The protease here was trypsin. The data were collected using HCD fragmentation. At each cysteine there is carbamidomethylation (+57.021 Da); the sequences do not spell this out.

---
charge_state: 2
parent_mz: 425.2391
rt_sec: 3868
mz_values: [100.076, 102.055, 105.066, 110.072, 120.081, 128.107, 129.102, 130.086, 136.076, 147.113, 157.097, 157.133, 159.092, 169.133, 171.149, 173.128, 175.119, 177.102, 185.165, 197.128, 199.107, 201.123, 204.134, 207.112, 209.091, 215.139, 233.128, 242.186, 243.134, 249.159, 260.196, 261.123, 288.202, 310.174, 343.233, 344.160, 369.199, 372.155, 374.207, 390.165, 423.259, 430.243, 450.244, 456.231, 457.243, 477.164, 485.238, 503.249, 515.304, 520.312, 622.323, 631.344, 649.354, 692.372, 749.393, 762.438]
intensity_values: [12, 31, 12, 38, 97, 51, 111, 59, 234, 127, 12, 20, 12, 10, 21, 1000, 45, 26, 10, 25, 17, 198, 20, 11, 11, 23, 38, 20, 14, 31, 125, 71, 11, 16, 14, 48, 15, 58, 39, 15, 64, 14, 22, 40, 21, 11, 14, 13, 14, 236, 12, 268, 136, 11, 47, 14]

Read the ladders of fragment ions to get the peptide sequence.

The neutral mass of the precursor (m/z 425.2391, 2+) is 848.464 Da.

y series, read from the C-terminus, starting from water plus a proton (19.018):
y1 147.113: +128.095 = K
y2 260.196: +113.083 = L/I
y3 423.259: +163.063 = Y
y4 520.312: +97.053 = P
y5 649.354: +129.042 = E
y6 762.438: +113.084 = L/I
Spacing between the final y ion and MH+: 87.03 = S

The match is the peptide SIEPYLK. Its calculated mass is 848.464 Da. Note that the steps do not separate L from I.

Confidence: 99%
Fragment annotation: 147.113 = y1, 260.196 = y2, 423.259 = y3, 520.312 = y4, 649.354 = y5, 762.438 = y6, 201.123 = b2, 129.102 = y1-H2O, 130.086 = y1-NH3, 242.186 = y2-H2O, 631.344 = y5-H2O, 173.128 = a2, 215.139 = int IE-CO, 233.128 = int PY-CO, 243.134 = int IE, 261.123 = int PY, 372.155 = int EPY-H2O, 374.207 = int PYL, 390.165 = int EPY, 503.249 = int IEPY, 102.055 = imm. E, 136.076 = imm. Y